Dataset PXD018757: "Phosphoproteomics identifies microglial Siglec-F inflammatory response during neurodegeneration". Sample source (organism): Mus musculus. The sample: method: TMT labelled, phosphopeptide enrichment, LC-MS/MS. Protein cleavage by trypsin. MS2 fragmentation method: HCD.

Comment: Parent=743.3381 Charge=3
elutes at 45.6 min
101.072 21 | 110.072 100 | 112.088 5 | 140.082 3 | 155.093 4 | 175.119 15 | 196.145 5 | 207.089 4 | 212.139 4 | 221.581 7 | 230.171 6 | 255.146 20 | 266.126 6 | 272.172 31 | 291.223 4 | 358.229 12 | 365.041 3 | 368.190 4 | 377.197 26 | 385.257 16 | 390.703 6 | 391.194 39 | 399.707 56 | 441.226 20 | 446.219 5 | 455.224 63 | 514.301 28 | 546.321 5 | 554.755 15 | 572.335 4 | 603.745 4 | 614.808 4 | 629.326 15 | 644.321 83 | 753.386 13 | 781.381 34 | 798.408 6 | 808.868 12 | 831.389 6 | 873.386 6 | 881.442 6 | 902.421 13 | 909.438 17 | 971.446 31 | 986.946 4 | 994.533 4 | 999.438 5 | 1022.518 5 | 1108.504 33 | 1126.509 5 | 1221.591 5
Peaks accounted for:
mz,ion
110.072,imm H
644.321,b5
455.224,b7++
391.194,b6++
781.381,b6
1108.504,y10-H3PO4
272.172,y2
971.446,y9-H3PO4
514.301,y4
101.072,imm Q
255.146,y2-NH3
909.438,b7
385.257,y3
629.326,y5
554.755,y10-H3PO4++
175.119,y1
753.386,a6
902.421,y8
808.868,b14-H3PO4++
358.229,b1
230.171,tag ion
266.126,HQ internal
873.386,b15-H3PO4++
831.389,y7
881.442,a7
446.219,b7-H2O++
1221.591,y11-H3PO4
112.088,imm R-NH3
1022.518,b8
614.808,b10-H3PO4++
603.745,y10++
994.533,a8
Possible sequences:
* [TMT6plex]-QGGGDHQIHS[Phospho]ASDDEIPR, 99%
Modified residues: a TMT 6/10/11-plex tag on the N-terminus and phosphorylation on S10; Formula: C85[13C]4H140N28[15N]O36P; Theoretical neutral mass: 2226.9858 Da; Cleavages seen: 12 of 17; Measured neutral mass: 2226.992 Da